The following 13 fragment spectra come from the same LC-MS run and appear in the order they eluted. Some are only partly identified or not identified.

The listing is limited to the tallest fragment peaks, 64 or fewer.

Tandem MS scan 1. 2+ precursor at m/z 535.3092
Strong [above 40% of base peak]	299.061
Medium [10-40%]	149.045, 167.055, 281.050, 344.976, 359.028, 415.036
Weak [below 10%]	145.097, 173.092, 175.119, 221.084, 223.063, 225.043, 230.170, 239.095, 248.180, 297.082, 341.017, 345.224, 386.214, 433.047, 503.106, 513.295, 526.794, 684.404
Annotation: 145.10 [a2], 173.09 [b2], 175.12 [y1], 345.22 [y3], 386.21 [b4], 526.79 [parent-NH3^2+], 684.40 [y6]
Peptide matches:
  TAGRPIEAVR (75%)
  other (25%)

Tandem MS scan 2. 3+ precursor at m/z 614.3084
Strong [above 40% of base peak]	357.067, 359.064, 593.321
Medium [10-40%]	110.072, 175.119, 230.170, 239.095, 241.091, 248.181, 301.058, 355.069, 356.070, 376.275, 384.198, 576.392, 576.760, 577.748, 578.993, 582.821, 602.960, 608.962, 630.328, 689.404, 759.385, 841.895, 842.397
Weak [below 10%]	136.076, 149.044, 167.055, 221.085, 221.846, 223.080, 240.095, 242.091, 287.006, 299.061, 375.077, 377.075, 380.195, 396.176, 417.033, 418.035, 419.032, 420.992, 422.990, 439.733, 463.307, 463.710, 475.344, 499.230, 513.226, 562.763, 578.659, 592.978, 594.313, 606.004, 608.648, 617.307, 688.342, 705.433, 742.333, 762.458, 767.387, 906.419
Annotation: 110.07 [imm H], 136.08 [imm Y], 230.17 [cleaved tag], 376.28 [y1], 384.20 [b5^2+], 463.31 [y2], 576.76 [b8^2+], 630.33 [b4], 689.40 [y4], 767.39 [b5]
Peptide matches:
  [+229.1629]-EEAAHYAEPESK[+229.1629] with a sodium ion in place of a proton (+21.982 Da); the site is not settled (40%)
  other (60%)

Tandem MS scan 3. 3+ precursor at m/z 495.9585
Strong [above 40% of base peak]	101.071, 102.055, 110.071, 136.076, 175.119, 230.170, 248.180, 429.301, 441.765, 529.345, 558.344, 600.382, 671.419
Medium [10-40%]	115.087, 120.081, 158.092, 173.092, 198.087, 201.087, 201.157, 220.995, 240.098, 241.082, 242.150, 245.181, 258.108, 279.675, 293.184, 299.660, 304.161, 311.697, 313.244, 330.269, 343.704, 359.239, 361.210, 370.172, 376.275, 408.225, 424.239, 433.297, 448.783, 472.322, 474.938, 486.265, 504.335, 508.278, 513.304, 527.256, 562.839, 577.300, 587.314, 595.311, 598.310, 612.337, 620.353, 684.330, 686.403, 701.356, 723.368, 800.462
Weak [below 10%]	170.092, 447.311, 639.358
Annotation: 101.07 [imm Q], 102.06 [imm E], 158.09 [y1-NH3], 175.12 [y1], 230.17 [cleaved tag], 242.15 [internal AGI], 279.68 [b3^2+], 330.27 [a1], 343.70 [b4^2+], 359.24 [y3], 408.23 [b5^2+], 429.30 [b2], 472.32 [y4], 529.35 [y5], 558.34 [b3], 600.38 [y6], 671.42 [y7], 686.40 [b4], 800.46 [y8]
Peptide matches:
  K[+229.1629]AEQEAAGIALR (98%)
Formula: C61[13C]4H113N18[15N]O20
Share of listed intensity explained: 45%

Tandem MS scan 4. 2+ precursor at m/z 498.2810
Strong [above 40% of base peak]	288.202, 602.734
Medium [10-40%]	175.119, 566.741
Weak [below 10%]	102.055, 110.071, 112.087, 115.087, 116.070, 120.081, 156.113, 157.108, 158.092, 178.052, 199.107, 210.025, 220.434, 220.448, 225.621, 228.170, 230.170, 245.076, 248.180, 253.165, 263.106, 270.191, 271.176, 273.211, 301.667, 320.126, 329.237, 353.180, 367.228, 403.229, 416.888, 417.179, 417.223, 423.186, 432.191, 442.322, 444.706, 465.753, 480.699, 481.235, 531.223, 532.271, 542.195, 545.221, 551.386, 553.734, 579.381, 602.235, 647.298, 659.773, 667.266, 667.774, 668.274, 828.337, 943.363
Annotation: 102.06 [y1-CH4SO], 110.07 [imm H], 199.11 [y2-CH4SO], 230.17 [cleaved tag], 263.11 [y2], 320.13 [y3], 329.24 [b1], 353.18 [y4-CH4SO], 367.23 [b5^2+], 417.18 [y4], 442.32 [b2], 551.39 [a3], 579.38 [b3]
Peptide matches:
  [+229.1629]-VLHPGPM[+15.9949] (60%)
  other (40%)

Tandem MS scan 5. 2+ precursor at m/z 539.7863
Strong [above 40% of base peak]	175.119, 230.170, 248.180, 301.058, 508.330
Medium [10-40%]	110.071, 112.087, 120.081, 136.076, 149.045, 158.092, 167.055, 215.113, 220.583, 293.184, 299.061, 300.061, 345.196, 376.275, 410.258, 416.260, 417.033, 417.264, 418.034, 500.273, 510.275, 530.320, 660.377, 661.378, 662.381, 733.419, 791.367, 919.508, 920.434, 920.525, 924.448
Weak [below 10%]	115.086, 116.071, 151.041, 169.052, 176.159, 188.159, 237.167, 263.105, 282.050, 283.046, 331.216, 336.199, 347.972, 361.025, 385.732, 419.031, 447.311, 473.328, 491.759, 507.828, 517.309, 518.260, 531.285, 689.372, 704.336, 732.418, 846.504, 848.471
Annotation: 112.09 [imm R-NH3], 158.09 [y1-NH3], 175.12 [y1], 230.17 [cleaved tag], 518.26 [b3], 689.37 [y6], 704.34 [b4], 791.37 [b5]
Peptide matches:
  [+229.1629]-C[+57.0215]AGWSLR (80%)
  other (20%)

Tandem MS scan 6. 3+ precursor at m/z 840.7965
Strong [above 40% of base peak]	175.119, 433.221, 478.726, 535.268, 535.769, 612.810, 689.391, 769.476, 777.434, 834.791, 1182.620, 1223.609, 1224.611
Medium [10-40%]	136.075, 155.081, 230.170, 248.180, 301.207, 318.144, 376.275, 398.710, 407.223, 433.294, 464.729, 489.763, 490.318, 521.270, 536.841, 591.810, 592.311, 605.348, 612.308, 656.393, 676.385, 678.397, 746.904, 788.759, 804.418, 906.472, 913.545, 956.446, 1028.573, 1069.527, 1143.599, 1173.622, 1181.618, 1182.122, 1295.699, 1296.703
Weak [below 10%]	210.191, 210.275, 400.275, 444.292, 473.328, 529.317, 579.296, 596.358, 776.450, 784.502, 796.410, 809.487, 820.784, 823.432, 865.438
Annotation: 175.12 [y1], 230.17 [cleaved tag], 301.21 [b1], 400.28 [b2], 444.29 [y4], 529.32 [b3], 536.84 [b6^2+], 689.39 [b9^2+], 746.90 [b10^2+], 784.50 [y8], 804.42 [b11^2+], 834.79 [parent-H2O^3+], 913.55 [y9], 1028.57 [y10], 1143.60 [y11], 1173.62 [b19^2+]
Peptide matches:
  [+229.1629]-AVESVK[+229.1629]PADDDELAGVGIVR with a sodium ion in place of a proton (+21.982 Da) (unlocalised) (90%)

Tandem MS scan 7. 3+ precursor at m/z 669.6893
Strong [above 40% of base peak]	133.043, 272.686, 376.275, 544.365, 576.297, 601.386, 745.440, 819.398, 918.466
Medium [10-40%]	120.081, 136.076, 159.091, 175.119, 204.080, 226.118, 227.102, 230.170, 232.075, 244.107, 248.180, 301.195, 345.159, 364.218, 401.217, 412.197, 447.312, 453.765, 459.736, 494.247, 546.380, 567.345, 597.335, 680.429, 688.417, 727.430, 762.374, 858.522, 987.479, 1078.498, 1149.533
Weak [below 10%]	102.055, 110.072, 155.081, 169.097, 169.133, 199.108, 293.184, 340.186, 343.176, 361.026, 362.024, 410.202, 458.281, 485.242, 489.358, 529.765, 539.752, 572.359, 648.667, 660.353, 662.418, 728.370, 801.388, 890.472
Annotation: 102.06 [imm E], 110.07 [imm H], 175.12 [y1], 230.17 [cleaved tag], 401.22 [y3], 453.77 [b6^2+], 567.35 [b3], 597.34 [y5], 662.42 [b4-H2O], 680.43 [b4], 728.37 [y6]
Peptide matches:
  [+229.1629]-HVTLPELEEMPVPER with an M+2 precursor (50%)
  other (50%)

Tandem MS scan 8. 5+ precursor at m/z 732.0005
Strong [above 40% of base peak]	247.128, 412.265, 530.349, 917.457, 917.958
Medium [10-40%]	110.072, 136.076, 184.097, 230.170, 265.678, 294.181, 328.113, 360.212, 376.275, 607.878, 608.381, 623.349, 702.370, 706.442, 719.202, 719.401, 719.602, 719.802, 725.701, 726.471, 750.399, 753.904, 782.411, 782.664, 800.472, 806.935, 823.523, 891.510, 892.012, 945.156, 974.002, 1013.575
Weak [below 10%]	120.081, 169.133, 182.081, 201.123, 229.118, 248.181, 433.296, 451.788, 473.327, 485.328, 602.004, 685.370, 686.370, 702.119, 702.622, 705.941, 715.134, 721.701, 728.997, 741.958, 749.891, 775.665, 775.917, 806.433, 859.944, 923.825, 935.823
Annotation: 110.07 [imm H], 120.08 [imm F], 230.17 [cleaved tag], 265.68 [y3^2+], 294.18 [internal PPV], 376.28 [y1], 412.27 [y6^2+], 433.30 [y2], 485.33 [b3], 530.35 [y3], 607.88 [b8^2+], 608.38 [b8^2+ M+1], 705.94 [b10^2+], 706.44 [b10^2+ M+1], 719.20 [parent-CH4SO^5+], 719.40 [parent-CH4SO^5+ M+1], 719.60 [parent-CH4SO^5+ M+2], 719.80 [parent-CH4SO^5+ M+3], 725.70 [y17^3+], 726.47 [y5], 800.47 [b6], 823.52 [y6], 891.51 [b14^2+], 892.01 [b14^2+ M+1], 945.16 [b22^3+]
Peptide matches:
  [+229.1629]-GVVLSDGK[+229.1629]PVANADLEIEFM[+15.9949]NHPPVPGK[+229.1629] with a sodium ion in place of a proton (+21.982 Da); the site is not settled (40%)
  other (60%)

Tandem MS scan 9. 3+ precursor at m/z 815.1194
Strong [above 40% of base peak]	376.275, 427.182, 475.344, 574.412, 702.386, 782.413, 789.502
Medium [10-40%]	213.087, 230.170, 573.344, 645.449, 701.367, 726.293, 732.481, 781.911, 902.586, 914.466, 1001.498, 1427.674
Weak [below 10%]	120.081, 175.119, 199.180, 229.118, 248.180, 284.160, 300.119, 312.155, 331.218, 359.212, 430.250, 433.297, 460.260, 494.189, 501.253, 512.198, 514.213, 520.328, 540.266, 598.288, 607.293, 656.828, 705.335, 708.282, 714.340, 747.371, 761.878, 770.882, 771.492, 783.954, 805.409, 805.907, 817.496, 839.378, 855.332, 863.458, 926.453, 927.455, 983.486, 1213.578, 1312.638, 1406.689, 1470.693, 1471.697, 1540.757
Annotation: 213.09 [internal PD], 229.12 [internal DL], 230.17 [cleaved tag], 300.12 [internal PDS], 312.16 [internal PDV], 331.22 [a1], 359.21 [b1], 376.28 [y1], 427.18 [internal PDVD], 460.26 [b2], 475.34 [y2], 512.20 [internal PDSPD], 540.27 [internal PDVDL], 573.34 [b3], 574.41 [y3], 645.45 [y4], 702.39 [b4], 732.48 [y5], 771.49 [y6-H2O], 789.50 [y6], 902.59 [y7], 914.47 [b6], 983.49 [b7-H2O], 1001.50 [b7], 1213.58 [b9], 1312.64 [b10], 1427.67 [b11], 1540.76 [b12]
Peptide matches:
  [+229.1629]-ETIEPDSPDVDLIGSAVVK[+229.1629] with an M+1 precursor (99%)
Formula: C102[13C]8H182N22[15N]2O37
Share of listed intensity explained: 67%

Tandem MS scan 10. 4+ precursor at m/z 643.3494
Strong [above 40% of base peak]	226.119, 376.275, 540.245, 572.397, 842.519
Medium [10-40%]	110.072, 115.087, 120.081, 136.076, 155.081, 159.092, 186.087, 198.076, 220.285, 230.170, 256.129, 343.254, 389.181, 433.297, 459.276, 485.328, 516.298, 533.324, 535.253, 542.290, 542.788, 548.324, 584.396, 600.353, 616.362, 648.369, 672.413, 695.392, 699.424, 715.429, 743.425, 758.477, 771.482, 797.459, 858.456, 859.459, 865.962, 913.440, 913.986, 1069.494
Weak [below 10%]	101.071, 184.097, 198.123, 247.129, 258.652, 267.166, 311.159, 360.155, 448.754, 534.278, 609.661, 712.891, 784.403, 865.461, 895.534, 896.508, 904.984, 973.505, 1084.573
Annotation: 101.07 [imm Q], 110.07 [imm H], 120.08 [imm F], 159.09 [imm W], 186.09 [internal GAG], 230.17 [cleaved tag], 256.13 [internal PGT], 376.28 [y1], 459.28 [b3], 516.30 [b4], 572.40 [y3], 609.66 [y14^3+], 648.37 [y9^2+], 712.89 [y10^2+], 715.43 [a6], 743.43 [b6], 758.48 [y4], 865.46 [y13^2+], 865.96 [y13^2+ M+1], 895.53 [y5], 904.98 [y14-H2O^2+], 913.99 [y14^2+]
Peptide matches:
  [+229.1629]-TGAGQVPGTFESALEHWPVK[+229.1629] with an M+1 precursor (90%)
Formula: C112[13C]8H183N27[15N]2O33
Share of listed intensity explained: 40%

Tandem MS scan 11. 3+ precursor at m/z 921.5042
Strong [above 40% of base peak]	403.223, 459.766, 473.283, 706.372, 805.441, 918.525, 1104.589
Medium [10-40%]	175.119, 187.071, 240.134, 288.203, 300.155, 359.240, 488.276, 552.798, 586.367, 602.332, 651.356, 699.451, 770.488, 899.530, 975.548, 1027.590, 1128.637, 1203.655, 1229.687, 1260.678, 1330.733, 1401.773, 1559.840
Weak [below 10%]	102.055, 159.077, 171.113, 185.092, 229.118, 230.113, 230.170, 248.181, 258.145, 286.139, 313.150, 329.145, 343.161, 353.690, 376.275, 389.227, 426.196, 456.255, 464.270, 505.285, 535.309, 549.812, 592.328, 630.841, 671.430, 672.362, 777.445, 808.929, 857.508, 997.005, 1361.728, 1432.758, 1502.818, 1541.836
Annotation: 102.06 [imm E], 175.12 [y1], 230.17 [cleaved tag], 777.45 [b11-H2O^2+]
Peptide matches:
  [+229.1629]-ISRC[+57.0215]ASGK[+229.1629]PGVVVFENSFHGR (20%)
  [+229.1629]-Q[+0.9840]LALSMTGPVFAAQLTAWIDELR with an M+1 precursor (20%)
  [+229.1629]-QLALSMTGPVFAAQLTAWIDELR with an M+2 precursor (15%)
  other (45%)

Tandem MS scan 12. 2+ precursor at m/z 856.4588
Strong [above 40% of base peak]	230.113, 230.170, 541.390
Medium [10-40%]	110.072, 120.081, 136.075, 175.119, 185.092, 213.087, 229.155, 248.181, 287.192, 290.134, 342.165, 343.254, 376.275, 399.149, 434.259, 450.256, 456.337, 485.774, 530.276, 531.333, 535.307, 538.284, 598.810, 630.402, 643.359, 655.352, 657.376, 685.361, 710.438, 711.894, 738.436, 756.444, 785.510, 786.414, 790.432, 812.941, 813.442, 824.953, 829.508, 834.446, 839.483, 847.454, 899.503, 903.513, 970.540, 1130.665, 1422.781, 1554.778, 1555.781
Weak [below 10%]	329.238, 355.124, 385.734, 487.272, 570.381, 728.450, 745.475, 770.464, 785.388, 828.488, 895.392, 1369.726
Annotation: 120.08 [imm F], 230.17 [cleaved tag], 287.19 [b1], 290.13 [y3], 434.26 [b2], 535.31 [b3], 847.45 [parent-H2O^2+], 1422.78 [b11]
Peptide matches:
  [+229.1629]-GFTLTAPQELLPSS with a sodium ion in place of a proton (+21.982 Da); the site is not settled (40%)
  other (60%)

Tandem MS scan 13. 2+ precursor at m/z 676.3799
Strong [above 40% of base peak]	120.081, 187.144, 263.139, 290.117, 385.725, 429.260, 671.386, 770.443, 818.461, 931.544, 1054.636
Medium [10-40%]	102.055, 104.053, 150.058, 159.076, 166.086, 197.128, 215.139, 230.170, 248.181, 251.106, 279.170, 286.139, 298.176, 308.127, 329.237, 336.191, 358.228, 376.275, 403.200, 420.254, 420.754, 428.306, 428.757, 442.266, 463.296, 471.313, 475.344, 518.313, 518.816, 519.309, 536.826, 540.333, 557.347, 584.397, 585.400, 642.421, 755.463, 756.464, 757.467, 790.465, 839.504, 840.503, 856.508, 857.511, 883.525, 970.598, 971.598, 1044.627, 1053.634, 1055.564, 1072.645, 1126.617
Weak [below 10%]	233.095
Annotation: 102.06 [imm E], 104.05 [imm M], 120.08 [imm F], 150.06 [y1], 230.17 [cleaved tag], 233.10 [y2-H2O], 251.11 [y2], 290.12 [y3-H2O], 308.13 [y3], 329.24 [b1], 403.20 [y4-H2O], 428.31 [b2], 557.35 [b3], 671.39 [b4], 790.47 [a5], 818.46 [b5], 931.54 [b6], 1044.63 [b7]
Peptide matches:
  [+229.1629]-VVENFLIGTM (99%)
Formula: C59[13C]4H103N12[15N]O17S
Share of listed intensity explained: 35%
Termini: one end was not made by the enzyme

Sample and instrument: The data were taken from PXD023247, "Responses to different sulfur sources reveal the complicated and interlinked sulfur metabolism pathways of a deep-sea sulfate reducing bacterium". Sample from Oceanidesulfovibrio marinus. A sulfate-reducing bacterium isolated from deep-sea cold seep sediment was grown in sulfate-reducing medium with different added sulfur sources (sulfate, thiosulfate, sulfite, sulfide) or incubated in situ at a cold seep versus the laboratory, and its proteome was compared by TMT-labelled quantitative proteomics. The runs are high-pH reverse-phase fractions of a pooled TMT-labelled peptide mixture. Proteins were proteolysed with trypsin. Data were collected with HCD fragmentation on Q Exactive Plus.